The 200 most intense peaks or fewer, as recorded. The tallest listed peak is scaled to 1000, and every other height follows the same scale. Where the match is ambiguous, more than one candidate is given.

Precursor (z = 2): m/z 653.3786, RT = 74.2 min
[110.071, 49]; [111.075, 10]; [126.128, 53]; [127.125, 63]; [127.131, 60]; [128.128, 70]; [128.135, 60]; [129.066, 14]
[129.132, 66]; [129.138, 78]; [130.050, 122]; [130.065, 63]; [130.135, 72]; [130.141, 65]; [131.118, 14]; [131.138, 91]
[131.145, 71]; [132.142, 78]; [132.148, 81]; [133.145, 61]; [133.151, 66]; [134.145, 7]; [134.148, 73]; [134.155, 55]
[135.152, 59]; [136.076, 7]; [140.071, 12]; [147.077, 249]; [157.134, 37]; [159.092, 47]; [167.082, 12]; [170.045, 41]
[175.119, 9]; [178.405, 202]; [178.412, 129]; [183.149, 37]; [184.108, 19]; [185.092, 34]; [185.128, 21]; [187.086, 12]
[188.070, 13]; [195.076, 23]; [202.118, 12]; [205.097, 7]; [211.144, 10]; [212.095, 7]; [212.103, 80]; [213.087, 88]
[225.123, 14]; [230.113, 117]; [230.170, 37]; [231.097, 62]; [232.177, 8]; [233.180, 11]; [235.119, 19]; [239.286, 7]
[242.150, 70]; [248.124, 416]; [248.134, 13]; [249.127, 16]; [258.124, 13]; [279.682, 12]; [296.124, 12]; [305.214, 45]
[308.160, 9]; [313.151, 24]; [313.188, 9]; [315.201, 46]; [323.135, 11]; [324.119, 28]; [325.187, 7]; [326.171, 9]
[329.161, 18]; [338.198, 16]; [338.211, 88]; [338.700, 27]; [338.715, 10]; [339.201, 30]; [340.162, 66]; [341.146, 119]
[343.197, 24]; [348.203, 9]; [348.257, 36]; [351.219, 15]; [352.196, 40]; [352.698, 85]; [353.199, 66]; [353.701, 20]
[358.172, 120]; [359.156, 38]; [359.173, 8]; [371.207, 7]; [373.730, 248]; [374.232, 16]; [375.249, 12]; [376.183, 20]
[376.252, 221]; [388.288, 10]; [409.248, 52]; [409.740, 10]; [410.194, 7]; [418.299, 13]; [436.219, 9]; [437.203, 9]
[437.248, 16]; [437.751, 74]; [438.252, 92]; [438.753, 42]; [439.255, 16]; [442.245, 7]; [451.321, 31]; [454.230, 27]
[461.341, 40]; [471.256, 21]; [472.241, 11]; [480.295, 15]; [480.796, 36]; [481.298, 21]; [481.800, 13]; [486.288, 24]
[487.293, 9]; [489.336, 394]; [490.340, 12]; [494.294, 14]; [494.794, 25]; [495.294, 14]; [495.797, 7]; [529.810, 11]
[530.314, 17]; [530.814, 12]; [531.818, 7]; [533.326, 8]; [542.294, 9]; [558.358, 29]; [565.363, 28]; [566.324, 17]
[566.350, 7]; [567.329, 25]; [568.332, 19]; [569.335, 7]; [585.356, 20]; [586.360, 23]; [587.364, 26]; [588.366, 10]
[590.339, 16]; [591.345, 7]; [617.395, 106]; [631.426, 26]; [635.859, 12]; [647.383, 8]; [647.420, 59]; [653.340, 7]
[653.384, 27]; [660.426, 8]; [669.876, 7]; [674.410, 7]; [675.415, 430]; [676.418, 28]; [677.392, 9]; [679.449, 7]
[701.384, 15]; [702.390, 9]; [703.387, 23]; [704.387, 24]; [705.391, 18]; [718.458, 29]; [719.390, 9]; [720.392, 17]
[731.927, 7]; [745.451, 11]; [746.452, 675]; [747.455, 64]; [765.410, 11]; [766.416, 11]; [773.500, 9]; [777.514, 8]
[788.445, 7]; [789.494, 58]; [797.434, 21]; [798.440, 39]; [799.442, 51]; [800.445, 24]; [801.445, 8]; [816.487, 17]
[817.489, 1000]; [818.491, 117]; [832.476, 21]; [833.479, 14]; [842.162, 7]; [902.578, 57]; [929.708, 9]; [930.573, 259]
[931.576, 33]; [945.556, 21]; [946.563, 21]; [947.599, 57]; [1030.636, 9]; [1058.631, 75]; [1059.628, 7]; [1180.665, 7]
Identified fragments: reporter ion (126.128); reporter ion (127.125); reporter ion (127.131); reporter ion (128.128); reporter ion (128.135); y1-H2O (129.066); reporter ion (129.132); reporter ion (129.138); reporter ion (130.135); reporter ion (130.141); reporter ion (131.138); reporter ion (131.145); reporter ion (132.142); reporter ion (132.148); reporter ion (133.145); reporter ion (133.151); reporter ion (134.145); reporter ion (134.148); reporter ion (134.155); reporter ion (135.152); y1 (147.077); int(AL-CO) (157.134); Imm-W (159.092); int(AL) (185.128); y2-H2O (230.113); y2-NH3 (231.097); int(LQ) (242.150); y2 (248.124); y2 isotope (249.127); int(WA) (258.124); intact tag (305.214); int(ALQ) (313.188); int(LQT-H2O) (325.187); int(WAA) (329.161); int(LQT) (343.197); a1 (348.257); y3-H2O (358.172); y3-NH3 (359.156); y3-H2O isotope (359.173); int(IWA) (371.207); y3 (376.183); b1 (376.252); int(IWAA) (442.245); a2 (461.341); y4-H2O (471.256); y4-NH3 (472.241); b2 (489.336); b2 isotope (490.340); y5-H2O (542.294); a3 (647.420); b3 (675.415); b3 isotope (676.418); a4 (718.458); b4 (746.452); b4 isotope (747.455); a5 (789.494); b5 (817.489); b5 isotope (818.491); a6 (902.578); b6 (930.573); b6 isotope (931.576); a7 (1030.636); b7 (1058.631); b7 isotope (1059.628)
Best hit: [TMTpro]-AIWAALQTQ
Probability correct: 99%
PTMs: a TMTpro tag on the N-terminus
Elemental formula: C54[13C]7H97N13[15N]2O16
Calculated monoisotopic mass: 1304.7413 Da
Precursor mass error: +1.0 ppm
Cleavages seen: 8 of 8
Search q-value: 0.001
Observed mass: 1304.743 Da
Termini: one end was not made by the enzyme
Residues whose order the peaks leave open: none

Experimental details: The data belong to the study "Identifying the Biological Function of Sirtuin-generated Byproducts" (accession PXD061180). The biological source of the sample is Homo sapiens. Proteolysis was carried out with trypsin. Data were collected with HCD fragmentation on Orbitrap Fusion Lumos.